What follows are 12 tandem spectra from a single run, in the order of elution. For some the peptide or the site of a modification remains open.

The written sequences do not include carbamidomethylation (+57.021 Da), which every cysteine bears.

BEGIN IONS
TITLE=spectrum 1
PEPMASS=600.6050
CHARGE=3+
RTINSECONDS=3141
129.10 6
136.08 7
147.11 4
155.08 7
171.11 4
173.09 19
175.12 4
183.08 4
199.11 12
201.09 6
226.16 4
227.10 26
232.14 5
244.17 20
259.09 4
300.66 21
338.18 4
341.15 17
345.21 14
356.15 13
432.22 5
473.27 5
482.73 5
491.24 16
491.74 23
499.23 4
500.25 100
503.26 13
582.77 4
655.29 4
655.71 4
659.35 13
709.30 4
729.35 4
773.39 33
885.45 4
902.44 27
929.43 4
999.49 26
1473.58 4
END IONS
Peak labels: 171.11 = b2, 175.12 = y1, 232.14 = y2, 300.66 = y6^2+, 432.22 = y4, 503.26 = y5, 655.29 = b6, 729.35 = y7, 929.43 = y9
Leading candidate: VAEPEESEAEEPAAEGR (prob. 0.90)
Matched intensity: 13% | Protein match: Matrix-remodeling-associated protein 7 (Mxra7, Q9CZH7)
Likely co-fragmented peptide: EAPENWQTPK (2+, m/z 600.29): 147.11 = y1, 201.09 = b2, 244.17 = y2, 345.21 = y3, 473.27 = y4, 659.35 = y5, 773.39 = y6, 902.44 = y7, 999.49 = y8

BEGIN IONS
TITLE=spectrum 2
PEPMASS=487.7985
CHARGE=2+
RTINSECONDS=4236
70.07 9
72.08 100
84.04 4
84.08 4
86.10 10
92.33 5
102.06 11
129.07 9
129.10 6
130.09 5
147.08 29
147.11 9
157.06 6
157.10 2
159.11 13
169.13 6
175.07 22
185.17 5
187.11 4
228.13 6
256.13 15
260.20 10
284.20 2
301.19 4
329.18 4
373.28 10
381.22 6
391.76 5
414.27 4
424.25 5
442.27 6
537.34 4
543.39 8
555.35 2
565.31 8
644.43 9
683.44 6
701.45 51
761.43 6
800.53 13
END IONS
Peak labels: 72.08 = immonium V, 84.08 = immonium K-NH3, 86.10 = immonium L/I, 129.10 = y1-H2O, 130.09 = y1-NH3, 147.08 = a2, 147.11 = y1, 157.06 = b2-H2O, 157.10 = internal-VG, 159.11 = internal-SV-CO, 175.07 = b2, 187.11 = internal-SV, 256.13 = b3-H2O, 260.20 = y2, 284.20 = internal-GLL, 329.18 = internal-GTGL, 373.28 = y3, 391.76 = y8-H2O^2+, 543.39 = y5, 644.43 = y6, 683.44 = y7-H2O, 701.45 = y7, 800.53 = y8
Leading candidate: SSVGTGLLLK (prob. 0.99)
Matched intensity: 77% | Protein match: Transferrin receptor protein 1 (Tfrc, Q62351)

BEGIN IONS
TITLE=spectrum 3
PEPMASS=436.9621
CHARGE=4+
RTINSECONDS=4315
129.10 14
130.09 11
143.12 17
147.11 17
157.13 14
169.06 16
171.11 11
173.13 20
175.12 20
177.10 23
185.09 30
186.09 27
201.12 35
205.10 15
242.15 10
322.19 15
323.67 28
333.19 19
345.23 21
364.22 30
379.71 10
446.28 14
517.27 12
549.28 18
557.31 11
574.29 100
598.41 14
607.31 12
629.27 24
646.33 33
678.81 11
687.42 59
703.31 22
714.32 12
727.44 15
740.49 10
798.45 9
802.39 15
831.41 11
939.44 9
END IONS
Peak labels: 143.12 = a2, 171.11 = b2, 175.12 = y1, 322.19 = y2, 557.31 = b6-H2O, 629.27 = y10^2+, 678.81 = y11^2+, 703.31 = y5, 714.32 = y12^2+, 802.39 = y6, 939.44 = y7
Leading candidate: IGFAVSACHVHDEFR (prob. 0.99)
Matched intensity: 21% | Protein match: Beta-secretase 1 (Bace1, P56818)

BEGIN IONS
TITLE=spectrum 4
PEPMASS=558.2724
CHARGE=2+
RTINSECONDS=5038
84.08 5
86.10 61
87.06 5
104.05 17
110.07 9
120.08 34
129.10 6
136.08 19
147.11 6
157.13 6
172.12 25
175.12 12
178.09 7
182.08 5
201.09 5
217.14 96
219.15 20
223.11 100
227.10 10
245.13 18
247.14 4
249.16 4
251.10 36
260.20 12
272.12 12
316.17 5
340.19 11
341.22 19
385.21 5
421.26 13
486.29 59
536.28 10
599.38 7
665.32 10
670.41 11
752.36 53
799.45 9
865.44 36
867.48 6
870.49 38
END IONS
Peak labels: 86.10 = immonium L/I, 120.08 = immonium F, 136.08 = immonium Y, 175.12 = y1, 219.15 = internal-VF-CO, 223.11 = a2, 247.14 = internal-VF, 251.10 = b2, 421.26 = y3, 536.28 = y4, 665.32 = y5, 752.36 = y6, 865.44 = y7
Leading candidate: SYLSEDVFR (prob. 0.99)
Matched intensity: 49% | Protein match: Leucyl-cystinyl aminopeptidase (Lnpep, Q8C129)
Likely co-fragmented peptide: MIAEAIPELK (2+, m/z 557.81): 147.11 = y1, 245.13 = b2, 260.20 = y2, 316.17 = b3, 486.29 = y4, 599.38 = y5, 670.41 = y6, 870.49 = y8

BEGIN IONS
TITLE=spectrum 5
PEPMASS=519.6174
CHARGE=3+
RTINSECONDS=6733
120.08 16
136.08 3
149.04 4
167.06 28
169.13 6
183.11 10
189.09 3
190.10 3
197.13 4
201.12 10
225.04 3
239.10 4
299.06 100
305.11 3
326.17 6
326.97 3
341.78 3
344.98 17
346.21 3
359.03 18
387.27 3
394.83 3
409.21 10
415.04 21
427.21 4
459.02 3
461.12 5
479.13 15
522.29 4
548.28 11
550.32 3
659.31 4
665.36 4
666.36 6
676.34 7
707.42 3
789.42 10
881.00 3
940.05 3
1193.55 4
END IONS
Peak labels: 201.12 = a2, 326.17 = b3, 548.28 = y4, 659.31 = y5-NH3, 676.34 = y5, 789.42 = y6
Leading candidate: EVPVETLLQWNTK (prob. 0.90)
Matched intensity: 13% | Protein match: Nesprin-2 (Syne2, Q6ZWQ0)

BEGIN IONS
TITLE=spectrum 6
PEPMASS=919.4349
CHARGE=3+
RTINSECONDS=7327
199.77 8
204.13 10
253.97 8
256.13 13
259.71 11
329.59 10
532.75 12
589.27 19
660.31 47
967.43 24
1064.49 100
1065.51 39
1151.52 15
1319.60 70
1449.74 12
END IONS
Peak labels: 204.13 = y2, 256.13 = internal-PAS, 532.75 = y11^2+, 660.31 = y14^2+, 967.43 = y10, 1064.49 = y11, 1151.52 = y12, 1319.60 = y14
Leading candidate: QAVTFSNWNFLEPASPGGCVAMSTGK (prob. 0.60)

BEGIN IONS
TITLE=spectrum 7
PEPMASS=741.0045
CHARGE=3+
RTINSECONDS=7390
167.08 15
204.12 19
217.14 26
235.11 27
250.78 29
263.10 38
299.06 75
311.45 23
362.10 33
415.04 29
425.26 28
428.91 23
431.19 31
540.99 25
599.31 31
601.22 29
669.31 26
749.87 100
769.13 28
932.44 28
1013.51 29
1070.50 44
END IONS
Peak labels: 235.11 = a2, 263.10 = b2, 362.10 = internal-DMD, 425.26 = y3, 431.19 = internal-DPFA, 749.87 = y12^2+, 1070.50 = y8
Leading candidate: FDMDVDPFAIQCLDEHLR (prob. 0.60)

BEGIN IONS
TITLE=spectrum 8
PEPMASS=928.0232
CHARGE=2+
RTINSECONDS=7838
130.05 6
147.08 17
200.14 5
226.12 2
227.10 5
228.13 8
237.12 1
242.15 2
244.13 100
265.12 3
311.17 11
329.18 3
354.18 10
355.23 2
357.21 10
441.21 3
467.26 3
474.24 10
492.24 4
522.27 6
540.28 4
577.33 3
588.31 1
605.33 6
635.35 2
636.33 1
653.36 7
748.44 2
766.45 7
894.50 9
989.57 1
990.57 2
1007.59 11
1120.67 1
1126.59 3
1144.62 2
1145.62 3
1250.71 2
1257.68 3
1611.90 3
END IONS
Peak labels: 130.05 = y1-NH3, 147.08 = y1, 200.14 = a2, 226.12 = y2-H2O, 227.10 = y2-NH3, 228.13 = b2, 237.12 = internal-TY-CO, 242.15 = internal-LQ, 244.13 = y2, 265.12 = internal-TY, 311.17 = b3-H2O, 329.18 = b3, 354.18 = internal-PAGQ, 355.23 = internal-LLQ, 357.21 = y3, 441.21 = internal-PAGQS, 467.26 = y4-H2O, 474.24 = b4-H2O, 492.24 = b4, 540.28 = internal-PAGQSV, 577.33 = a5, 588.31 = b5-NH3, 605.33 = b5, 1007.59 = y9-H2O, 1126.59 = b11-H2O, 1250.71 = y12, 1257.68 = b12, 1611.90 = b15
Leading candidate: NITYLPAGQSVLLQLPQ (prob. 0.99)
Matched intensity: 84% | Protein match: Prohibitin 1 (Phb1, P67778)

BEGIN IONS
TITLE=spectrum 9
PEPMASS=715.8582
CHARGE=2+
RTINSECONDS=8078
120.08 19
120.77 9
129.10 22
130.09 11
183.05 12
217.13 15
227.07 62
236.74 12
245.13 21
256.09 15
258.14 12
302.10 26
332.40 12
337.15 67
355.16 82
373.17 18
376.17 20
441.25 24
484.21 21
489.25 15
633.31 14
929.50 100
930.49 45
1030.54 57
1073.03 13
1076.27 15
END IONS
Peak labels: 120.08 = immonium F, 129.10 = y1-H2O, 130.09 = y1-NH3, 217.13 = internal-PF-CO, 227.07 = b2-H2O, 245.13 = internal-PF, 258.14 = internal-GVT, 302.10 = b3, 376.17 = internal-PFM, 441.25 = y3, 484.21 = b5-H2O, 489.25 = internal-PFMI, 929.50 = y7, 1030.54 = y8
Leading candidate: EDGVTPFMIFFK (prob. 0.90)
Matched intensity: 57% | Protein match: Translationally-controlled tumor protein (Tpt1, P63028)

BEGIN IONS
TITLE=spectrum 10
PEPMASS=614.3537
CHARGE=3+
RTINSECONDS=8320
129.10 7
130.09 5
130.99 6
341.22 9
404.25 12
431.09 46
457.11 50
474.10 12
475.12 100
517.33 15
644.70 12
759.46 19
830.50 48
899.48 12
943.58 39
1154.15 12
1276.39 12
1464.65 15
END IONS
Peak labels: 129.10 = y1-H2O, 130.09 = y1-NH3, 404.25 = y4, 517.33 = y5, 759.46 = y7, 830.50 = y8, 943.58 = y9
Leading candidate: GESVQNALVLAELLSAVK (prob. 0.90)
Matched intensity: 34% | Protein match: Transmembrane protein 87A (Tmem87a, Q8BXN9)

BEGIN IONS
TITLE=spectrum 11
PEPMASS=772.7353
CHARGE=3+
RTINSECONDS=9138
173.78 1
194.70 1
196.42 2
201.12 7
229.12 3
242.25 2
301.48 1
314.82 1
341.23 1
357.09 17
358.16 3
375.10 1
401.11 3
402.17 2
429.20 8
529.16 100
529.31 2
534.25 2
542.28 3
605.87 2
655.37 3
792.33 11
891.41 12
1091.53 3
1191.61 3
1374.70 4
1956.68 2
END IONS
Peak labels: 201.12 = a2, 229.12 = b2, 358.16 = b3, 429.20 = b4, 534.25 = y4, 542.28 = b5, 655.37 = b6, 792.33 = y6, 891.41 = y7, 1091.53 = y9
Leading candidate: DLEALISSLPSVSLVEETEER (prob. 0.90)
Matched intensity: 28% | Protein match: Nesprin-2 (Syne2, Q6ZWQ0)

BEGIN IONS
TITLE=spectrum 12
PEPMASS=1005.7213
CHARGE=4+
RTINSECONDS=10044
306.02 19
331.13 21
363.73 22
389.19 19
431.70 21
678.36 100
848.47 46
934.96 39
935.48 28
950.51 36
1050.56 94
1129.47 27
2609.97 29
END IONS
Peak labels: 331.13 = b3, 678.36 = y6, 848.47 = y8, 1050.56 = y10
Leading candidate: DNTPCLEDLNGFQELFQMPGYANDSLTTGISTMLAR (prob. 0.60)

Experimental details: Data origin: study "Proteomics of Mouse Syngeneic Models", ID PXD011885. Species: Mus musculus. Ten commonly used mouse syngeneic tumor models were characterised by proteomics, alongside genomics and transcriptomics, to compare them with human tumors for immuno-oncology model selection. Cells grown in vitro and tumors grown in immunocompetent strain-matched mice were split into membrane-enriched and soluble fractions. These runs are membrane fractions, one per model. Experimental condition: strain: LLCsr; tumor type: lung cancer; extract: membrane-enriched fraction. Protease for the digest: trypsin. Setup: Q Exactive, HCD.